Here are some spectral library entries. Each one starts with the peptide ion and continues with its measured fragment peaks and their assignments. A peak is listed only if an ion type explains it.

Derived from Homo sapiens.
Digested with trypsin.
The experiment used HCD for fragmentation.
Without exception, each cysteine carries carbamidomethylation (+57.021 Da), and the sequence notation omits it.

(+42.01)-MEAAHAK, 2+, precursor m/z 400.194
102.055 <39> imm E; 104.053 <68> imm M; 110.072 <74> imm H; 129.102 <37> y1-H2O; 130.086 <13> y1-NH3; 146.063 <100> a1; 147.113 <17> y1; 174.058 <60> b1; 181.108 <5> internal-AH-CO; 209.103 <33> internal-AH
218.150 <16> y2; 280.140 <26> internal-AAH; 303.101 <15> b2; 304.661 <56> y6-H2O^2; 351.177 <15> internal-AAHA; 355.209 <34> y3; 409.183 <31> internal-EAAH; 426.245 <29> y4; 497.283 <48> y5; 608.315 <25> y6-H2O
626.326 <71> y6
Match confidence: 99%

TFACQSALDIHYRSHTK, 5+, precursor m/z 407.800
147.112 <10> y1; 159.077 <8> internal-SA; 201.123 <11> internal-LD-CO; 221.128 <100> a2; 229.118 <8> internal-LD; 232.074 <16> internal-AC; 248.160 <17> y2; 249.124 <64> b2; 251.150 <11> internal-IH; 320.160 <34> b3
347.858 <12> y8^3; 366.177 <9> internal-DIH; 396.213 <20> y6^2; 423.894 <12> y10^3; 424.231 <16> y10^3 isotope; 455.735 <17> y7-H2O^2; 456.227 <12> y7-NH3^2; 464.740 <48> y7^2; 480.191 <11> b4; 512.274 <16> y8-H2O^2
521.282 <41> y8^2; 569.792 <26> y9-H2O^2; 578.797 <97> y9^2; 626.333 <15> y10-H2O^2; 635.338 <57> y10^2; 670.854 <13> y11^2; 671.359 <14> y11^2 isotope; 773.408 <10> y6-H2O; 791.414 <40> y6; 928.480 <18> y7
Match confidence: 90%

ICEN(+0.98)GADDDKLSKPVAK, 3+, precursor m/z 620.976
102.056 <7> imm E; 129.103 <100> y1-H2O; 130.087 <25> y1-NH3; 133.044 <11> imm C(cam); 147.113 <51> y1; 218.152 <23> y2; 244.096 <7> internal-N(+0.98)GA; 245.077 <9> internal-EN(+0.98); 246.129 <23> a2; 262.087 <12> internal-CE-CO
274.125 <65> b2; 290.082 <10> internal-CE; 414.276 <45> y4; 608.339 <8> y11^2; 629.401 <27> y6; 672.367 <21> y13^2; 729.881 <53> y14^2; 742.487 <12> y7; 785.405 <45> y15-H2O^2; 785.893 <29> y15-NH3^2
794.400 <72> y15^2; 865.909 <23> y16-NH3^2; 874.415 <50> y16^2; 1119.440 <9> b10
Match confidence: 99%

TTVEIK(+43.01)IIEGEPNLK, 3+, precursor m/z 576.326
102.055 <22> imm E; 129.103 <26> y1-H2O; 130.087 <43> y1-NH3; 147.113 <18> y1; 173.129 <13> internal-TV-CO; 175.108 <36> a2; 185.092 <24> b2-H2O; 199.181 <19> internal-II-CO; 201.124 <17> internal-TV; 203.103 <31> b2
212.103 <22> internal-PN; 215.139 <24> internal-EI-CO; 227.176 <8> internal-II; 229.119 <21> internal-VE; 243.134 <21> internal-EI; 260.197 <11> y2; 284.161 <16> b3-H2O; 285.192 <10> internal-IK(+43.01); 300.156 <14> internal-IEG; 325.187 <14> internal-PNL
342.202 <11> internal-VEI; 358.203 <10> b6^2; 413.204 <7> b4-H2O; 414.236 <7> internal-EIK(+43.01); 431.214 <31> b4; 454.266 <11> y4-NH3; 471.293 <100> y4; 516.304 <7> a5; 526.288 <12> b5-H2O; 544.298 <22> b5
657.357 <81> y6; 697.393 <7> b6-H2O; 698.372 <21> b6-NH3; 715.399 <16> b6; 768.390 <26> y7-H2O; 786.400 <97> y7; 811.457 <8> b7-NH3; 828.482 <7> b7; 899.485 <61> y8; 1012.568 <18> y9
Match confidence: 99%